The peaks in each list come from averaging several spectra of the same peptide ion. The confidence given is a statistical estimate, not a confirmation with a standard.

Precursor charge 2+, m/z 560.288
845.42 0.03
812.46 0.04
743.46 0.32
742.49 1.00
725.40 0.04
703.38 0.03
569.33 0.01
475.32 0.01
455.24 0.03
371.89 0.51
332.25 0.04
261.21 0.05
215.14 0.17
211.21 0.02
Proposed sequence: VDYPLDELR - 99%
Elemental formula: C50H78N12O17; Bonds covered: 4 of 8; Protein's organism: Escherichia coli; Residues the ladder does not order: V1-D2, L5-D6, E7-R9
Ions assigned:
- 215.14: b2
- 371.89: y6^2+
- 475.32: b4
- 703.38: b6
- 725.40: y6-NH3
- 742.49: y6
- 743.46: y6 13C

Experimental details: Origin (species): Escherichia coli. Frag. method: HCD. Fragment tolerance: 0.5 m/z.